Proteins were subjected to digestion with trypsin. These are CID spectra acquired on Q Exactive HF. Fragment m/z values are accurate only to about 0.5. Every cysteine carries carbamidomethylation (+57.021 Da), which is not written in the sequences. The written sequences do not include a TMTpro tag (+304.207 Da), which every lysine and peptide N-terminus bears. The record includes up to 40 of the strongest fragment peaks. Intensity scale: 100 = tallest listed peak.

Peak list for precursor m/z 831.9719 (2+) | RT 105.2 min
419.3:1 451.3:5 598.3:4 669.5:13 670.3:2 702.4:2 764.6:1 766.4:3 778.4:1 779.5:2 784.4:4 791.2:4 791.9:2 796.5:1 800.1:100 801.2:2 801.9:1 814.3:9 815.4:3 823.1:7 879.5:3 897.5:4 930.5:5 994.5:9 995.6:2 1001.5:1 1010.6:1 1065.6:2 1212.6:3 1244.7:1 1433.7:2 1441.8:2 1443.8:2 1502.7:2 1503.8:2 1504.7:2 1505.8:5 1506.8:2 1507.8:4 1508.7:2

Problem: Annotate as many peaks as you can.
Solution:
451.3: y1
598.3: y2
669.5: y3
784.4: y4
897.5: y5
994.5: b6
1065.6: b7
1212.6: b8
823.1: precursor-H2O(2+)
670.3: y3 isotope
995.6: b6 isotope

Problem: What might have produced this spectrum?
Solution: NM[+15.9949]SIIDAFK (prob. 0.99)

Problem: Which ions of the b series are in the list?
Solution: b6, b7 and b8.

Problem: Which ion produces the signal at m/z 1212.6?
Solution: Assignment for m/z 1212.6: b8, i.e. the first 8 residues (NMSIIDAF), charge 1+.